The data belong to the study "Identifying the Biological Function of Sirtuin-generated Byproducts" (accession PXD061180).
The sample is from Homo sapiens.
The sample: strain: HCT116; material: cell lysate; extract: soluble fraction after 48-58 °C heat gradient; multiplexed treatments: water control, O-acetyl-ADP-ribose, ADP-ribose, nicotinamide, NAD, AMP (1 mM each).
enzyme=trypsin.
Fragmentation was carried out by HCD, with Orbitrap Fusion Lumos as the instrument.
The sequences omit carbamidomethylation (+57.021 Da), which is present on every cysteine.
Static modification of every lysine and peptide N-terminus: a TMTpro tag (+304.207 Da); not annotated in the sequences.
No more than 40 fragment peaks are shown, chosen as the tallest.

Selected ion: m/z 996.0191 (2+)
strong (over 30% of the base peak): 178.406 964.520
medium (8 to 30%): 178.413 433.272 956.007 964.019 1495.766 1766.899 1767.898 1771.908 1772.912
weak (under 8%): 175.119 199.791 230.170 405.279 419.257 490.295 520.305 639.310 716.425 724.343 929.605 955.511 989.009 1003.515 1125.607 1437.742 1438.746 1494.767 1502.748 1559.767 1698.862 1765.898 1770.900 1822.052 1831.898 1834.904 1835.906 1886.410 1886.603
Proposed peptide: QGPTNEAQM[Oxidation]AAAAALAR (60%)
Neutral mass: 1990.024 Da
Annotation: 175.12 is y1 | 405.28 is a1 | 433.27 is b1 | 490.30 is b2 | 964.02 is p-64^2 | 1125.61 is y12-64 | 1437.74 is y15-64 | 1494.77 is y16-64